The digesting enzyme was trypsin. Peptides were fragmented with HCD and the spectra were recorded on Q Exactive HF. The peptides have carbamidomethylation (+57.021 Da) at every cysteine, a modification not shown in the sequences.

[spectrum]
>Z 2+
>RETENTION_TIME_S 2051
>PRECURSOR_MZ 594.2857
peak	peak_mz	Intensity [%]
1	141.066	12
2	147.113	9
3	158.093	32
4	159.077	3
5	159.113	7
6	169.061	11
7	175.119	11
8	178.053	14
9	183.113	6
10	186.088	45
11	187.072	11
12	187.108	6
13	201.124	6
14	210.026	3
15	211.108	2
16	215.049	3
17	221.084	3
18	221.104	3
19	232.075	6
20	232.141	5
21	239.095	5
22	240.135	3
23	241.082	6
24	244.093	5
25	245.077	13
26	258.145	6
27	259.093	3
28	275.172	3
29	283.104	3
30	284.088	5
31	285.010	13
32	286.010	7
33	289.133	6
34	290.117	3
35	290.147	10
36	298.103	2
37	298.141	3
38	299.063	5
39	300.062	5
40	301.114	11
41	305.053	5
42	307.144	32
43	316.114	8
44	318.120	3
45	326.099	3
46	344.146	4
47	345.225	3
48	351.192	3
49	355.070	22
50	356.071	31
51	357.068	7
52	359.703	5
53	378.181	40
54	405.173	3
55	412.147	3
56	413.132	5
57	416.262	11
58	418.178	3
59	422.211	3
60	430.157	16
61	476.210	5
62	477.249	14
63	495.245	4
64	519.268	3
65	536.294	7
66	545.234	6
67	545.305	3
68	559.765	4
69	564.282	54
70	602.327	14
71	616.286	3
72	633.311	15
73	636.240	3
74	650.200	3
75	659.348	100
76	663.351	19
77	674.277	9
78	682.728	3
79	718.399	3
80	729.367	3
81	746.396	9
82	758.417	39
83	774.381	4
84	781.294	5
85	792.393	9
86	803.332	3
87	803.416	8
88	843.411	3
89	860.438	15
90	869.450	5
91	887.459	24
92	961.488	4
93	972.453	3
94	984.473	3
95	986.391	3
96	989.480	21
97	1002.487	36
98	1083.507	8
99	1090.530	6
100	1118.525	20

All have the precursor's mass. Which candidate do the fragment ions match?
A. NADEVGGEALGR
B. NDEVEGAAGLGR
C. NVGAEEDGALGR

The answer is A.

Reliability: very high, 99%
Peak annotations: 659.348 [y_7], 186.088 [b_2], 758.417 [y_8], 1002.487 [y_10], 158.093 [a_2], 887.459 [y_9], 430.157 [b_4], 602.327 [y_6], 175.119 [y_1], 416.262 [y_4], 169.061 [b_2-NH3], 301.114 [b_3], 316.114 [internal ADE], 869.450 [y_9-H2O], 232.141 [y_2], 284.088 [b_3-NH3], 244.093 [internal GGE], 413.132 [b_4-NH3], 344.146 [internal DEV], 283.104 [b_3-H2O], 545.305 [y_5], 345.225 [y_3], 412.147 [b_4-H2O], 984.473 [y_10-H2O], 298.103 [internal ADE-H2O]